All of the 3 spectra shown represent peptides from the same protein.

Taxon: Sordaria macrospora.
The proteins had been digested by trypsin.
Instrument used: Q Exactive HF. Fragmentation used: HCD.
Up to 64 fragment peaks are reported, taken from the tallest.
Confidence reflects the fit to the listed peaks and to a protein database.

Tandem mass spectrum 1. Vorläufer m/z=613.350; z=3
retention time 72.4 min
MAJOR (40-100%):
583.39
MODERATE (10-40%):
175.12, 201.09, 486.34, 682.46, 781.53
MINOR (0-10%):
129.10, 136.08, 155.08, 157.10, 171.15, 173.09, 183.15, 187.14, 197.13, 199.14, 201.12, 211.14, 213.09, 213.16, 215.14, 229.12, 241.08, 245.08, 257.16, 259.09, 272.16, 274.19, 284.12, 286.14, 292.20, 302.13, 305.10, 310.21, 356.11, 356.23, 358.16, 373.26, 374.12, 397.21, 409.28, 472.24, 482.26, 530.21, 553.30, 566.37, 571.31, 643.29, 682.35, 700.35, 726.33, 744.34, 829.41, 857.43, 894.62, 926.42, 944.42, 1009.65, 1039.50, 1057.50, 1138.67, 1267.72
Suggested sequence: AETLGVEEDIVVPLVVR [confident, 99%]
Peaks accounted for: 175.12 (y1), 274.19 (y2), 373.26 (y3), 486.34 (y4), 583.39 (y5), 292.20 (y5(2+)), 682.46 (y6), 781.53 (y7), 894.62 (y8), 1009.65 (y9), 1267.72 (y11), 201.09 (b2), 302.13 (b3), 472.24 (b5), 571.31 (b6), 700.35 (b7), 944.42 (b9), 1057.50 (b10), 257.16 (y2-NH3), 356.23 (y3-NH3), 566.37 (y5-NH3), 284.12 (b3-H2O), 397.21 (b4-H2O), 553.30 (b6-H2O), 682.35 (b7-H2O), 926.42 (b9-H2O), 1039.50 (b10-H2O), 173.09 (a2), 129.10 (internal GV-CO), 157.10 (internal GV), 171.15 (internal VV-CO), 183.15 (internal PL-CO), 187.14 (internal TL-CO), 197.13 (internal VP), 199.14 (internal VV), 201.12 (internal VE-CO), 211.14 (internal PL), 213.16 (internal IV), 215.14 (internal TL), 229.12 (internal VE), 241.08 (internal EE-H2O), 245.08 (internal ED), 259.09 (internal EE), 272.16 (internal TLG), 286.14 (internal GVE), 310.21 (internal VPL), 356.11 (internal EED-H2O), 358.16 (internal VEE), 374.12 (internal EED), 409.28 (internal IVVP)

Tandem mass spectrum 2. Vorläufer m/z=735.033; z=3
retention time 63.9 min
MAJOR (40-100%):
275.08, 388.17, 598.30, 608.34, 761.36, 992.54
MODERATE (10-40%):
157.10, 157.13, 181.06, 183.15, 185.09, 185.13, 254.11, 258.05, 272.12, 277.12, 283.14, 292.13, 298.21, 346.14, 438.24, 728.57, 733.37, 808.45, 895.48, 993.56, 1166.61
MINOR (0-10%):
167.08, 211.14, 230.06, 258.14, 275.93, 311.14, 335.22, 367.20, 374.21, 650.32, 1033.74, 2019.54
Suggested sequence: C[Carbamidomethyl]NLPIYFESSPSSIGLYQK [confident, 99%]
Peaks accounted for: 438.24 (y3), 608.34 (y5), 808.45 (y7), 895.48 (y8), 992.54 (y9), 1166.61 (y11), 275.08 (b2), 388.17 (b3), 598.30 (b5), 761.36 (b6), 258.14 (y2-NH3), 258.05 (b2-NH3), 733.37 (a6), 157.10 (internal SP-CO), 167.08 (internal SP-H2O), 183.15 (internal LP-CO), 185.09 (internal SP), 211.14 (internal LP), 254.11 (internal SSP-H2O), 272.12 (internal SSP), 277.12 (internal FE), 283.14 (internal YF-CO), 292.13 (internal YQ), 311.14 (internal YF), 374.21 (internal PIY), 650.32 (internal PIYFE)

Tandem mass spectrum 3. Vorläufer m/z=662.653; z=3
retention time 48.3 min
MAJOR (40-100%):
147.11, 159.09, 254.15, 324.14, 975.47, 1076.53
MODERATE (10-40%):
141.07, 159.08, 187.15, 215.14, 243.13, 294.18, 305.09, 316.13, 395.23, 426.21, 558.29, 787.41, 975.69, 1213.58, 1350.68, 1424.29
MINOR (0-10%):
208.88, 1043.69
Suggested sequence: GTLEWWHTSTTQYTFK [confident, 99%]
Peaks accounted for: 147.11 (y1), 294.18 (y2), 395.23 (y3), 558.29 (y4), 787.41 (y6), 975.47 (y8), 1076.53 (y9), 1213.58 (y10), 159.08 (b2), 141.07 (b2-H2O), 254.15 (b3-H2O), 187.15 (internal TL-CO), 215.14 (internal TL), 243.13 (internal LE), 316.13 (internal EW), 324.14 (internal WH), 159.09 (immonium W)

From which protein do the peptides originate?
N-acetyltransferase domain-containing protein (SMACR_08145, A0A8S8ZEU4).

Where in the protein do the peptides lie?
GTLEWWHTSTTQYTFK (55-70), CNLPIYFESSPSSIGLYQK (165-183), AETLGVEEDIVVPLVVR (197-213).

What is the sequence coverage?
Of the 243 residues in the protein, the peptides cover 52, or 21%.